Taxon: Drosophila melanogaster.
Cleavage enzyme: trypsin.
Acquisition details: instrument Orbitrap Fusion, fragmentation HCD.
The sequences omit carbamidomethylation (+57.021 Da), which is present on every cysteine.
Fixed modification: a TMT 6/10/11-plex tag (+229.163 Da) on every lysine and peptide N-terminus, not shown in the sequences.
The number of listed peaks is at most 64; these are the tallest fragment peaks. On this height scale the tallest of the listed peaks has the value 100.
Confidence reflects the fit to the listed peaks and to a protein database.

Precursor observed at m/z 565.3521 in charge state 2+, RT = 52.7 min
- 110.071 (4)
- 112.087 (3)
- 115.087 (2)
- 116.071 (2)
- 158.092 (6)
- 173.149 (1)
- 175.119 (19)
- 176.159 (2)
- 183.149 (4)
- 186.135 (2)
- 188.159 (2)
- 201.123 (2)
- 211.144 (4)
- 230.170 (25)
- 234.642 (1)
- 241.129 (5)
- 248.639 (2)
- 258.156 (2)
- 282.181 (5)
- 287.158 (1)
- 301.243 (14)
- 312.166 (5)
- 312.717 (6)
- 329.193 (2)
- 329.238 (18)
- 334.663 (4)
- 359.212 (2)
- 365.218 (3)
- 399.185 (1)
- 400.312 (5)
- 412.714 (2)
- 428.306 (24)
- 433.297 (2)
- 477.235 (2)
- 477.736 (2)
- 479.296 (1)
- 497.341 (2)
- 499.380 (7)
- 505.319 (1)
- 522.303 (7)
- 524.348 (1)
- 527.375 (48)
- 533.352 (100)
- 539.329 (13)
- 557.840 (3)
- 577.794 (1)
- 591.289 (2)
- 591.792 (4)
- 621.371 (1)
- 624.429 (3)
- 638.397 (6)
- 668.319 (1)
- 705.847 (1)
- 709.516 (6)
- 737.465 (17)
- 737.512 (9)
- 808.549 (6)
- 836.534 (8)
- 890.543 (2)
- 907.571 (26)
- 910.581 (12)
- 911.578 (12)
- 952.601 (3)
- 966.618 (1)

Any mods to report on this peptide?
Yes, the peptide carries oxidation on M7.

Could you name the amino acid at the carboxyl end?
R, arginine.

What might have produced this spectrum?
{"VVVPIAM[Oxidation]R": 0.99}

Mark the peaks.
112.087 is R-NH3 immonium, 158.092 is y1-NH3, 175.119 is y1, 230.170 is intact tag, 258.156 is y2-CH4SO, 282.181 is internal-PIA, 301.243 is a1, 329.193 is y3-CH4SO, 329.238 is b1, 400.312 is a2, 428.306 is b2, 499.380 is a3, 527.375 is b3, 533.352 is precursor-CH4SO++, 539.329 is y5-CH4SO, 624.429 is b4, 638.397 is y6-CH4SO, 709.516 is a5, 737.465 is y7-CH4SO, 737.512 is b5, 808.549 is b6

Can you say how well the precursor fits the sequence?
With a calculated m/z of 565.3519, the error comes to +0.4 ppm.

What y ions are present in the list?
y1.